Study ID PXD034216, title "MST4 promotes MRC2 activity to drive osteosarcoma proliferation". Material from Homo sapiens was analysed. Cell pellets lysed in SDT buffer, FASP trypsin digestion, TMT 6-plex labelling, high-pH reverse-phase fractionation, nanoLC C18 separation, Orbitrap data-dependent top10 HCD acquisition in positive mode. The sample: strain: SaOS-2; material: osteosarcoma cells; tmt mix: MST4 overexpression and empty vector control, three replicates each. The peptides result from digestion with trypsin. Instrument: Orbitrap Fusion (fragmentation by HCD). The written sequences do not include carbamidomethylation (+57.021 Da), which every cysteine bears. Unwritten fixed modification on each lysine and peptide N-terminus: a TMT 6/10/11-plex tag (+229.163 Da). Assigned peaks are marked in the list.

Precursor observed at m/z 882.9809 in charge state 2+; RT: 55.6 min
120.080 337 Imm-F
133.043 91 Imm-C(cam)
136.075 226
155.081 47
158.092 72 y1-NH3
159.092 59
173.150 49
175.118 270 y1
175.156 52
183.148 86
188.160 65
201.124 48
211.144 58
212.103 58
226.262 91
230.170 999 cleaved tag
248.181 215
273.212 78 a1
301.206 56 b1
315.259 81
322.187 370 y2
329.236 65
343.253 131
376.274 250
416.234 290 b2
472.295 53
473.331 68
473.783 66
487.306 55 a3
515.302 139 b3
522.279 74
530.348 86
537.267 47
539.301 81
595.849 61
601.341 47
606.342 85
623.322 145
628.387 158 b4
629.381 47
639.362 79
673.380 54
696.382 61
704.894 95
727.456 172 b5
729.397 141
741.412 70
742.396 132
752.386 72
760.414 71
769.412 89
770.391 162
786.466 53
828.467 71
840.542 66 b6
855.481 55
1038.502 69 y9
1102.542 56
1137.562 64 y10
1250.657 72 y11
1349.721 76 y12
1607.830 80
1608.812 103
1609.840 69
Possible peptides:
1) ADVIVLAGTVCDFR [99%]
Modified residues: only the fixed ones; Molecular formula: C75[13C]4H130N19[15N]O23S; Cleavages seen: 8 of 13; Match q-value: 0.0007; Taxon: Homo sapiens; Order not shown by the fragments: A7-D12